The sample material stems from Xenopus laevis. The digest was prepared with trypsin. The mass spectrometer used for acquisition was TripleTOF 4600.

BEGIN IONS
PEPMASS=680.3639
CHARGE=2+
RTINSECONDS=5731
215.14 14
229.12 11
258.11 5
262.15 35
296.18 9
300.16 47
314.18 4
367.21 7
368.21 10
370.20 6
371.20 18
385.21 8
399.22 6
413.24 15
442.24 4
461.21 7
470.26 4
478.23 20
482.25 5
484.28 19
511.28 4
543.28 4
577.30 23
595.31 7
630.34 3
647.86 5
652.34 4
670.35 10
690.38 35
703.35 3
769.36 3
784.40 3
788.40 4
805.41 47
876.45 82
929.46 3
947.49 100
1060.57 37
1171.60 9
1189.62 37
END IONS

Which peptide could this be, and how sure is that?
1. AVEIAADLVTDSR (confidence 99%)

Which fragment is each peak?
947.49: y9, 876.45: y8, 805.41: y7, 300.16: b3, 1060.57: y10, 1189.62: y11, 690.38: y6, 262.15: y2, 577.30: y5, 478.23: y4, 484.28: b5, 413.24: b4, 670.35: b7, 1171.60: y11-H2O, 385.21: int. EIAA, 595.31: y11^2, 461.21: y4-NH3, 314.18: int. EIA, 652.34: b7-H2O, 788.40: y7-NH3, 929.46: y9-H2O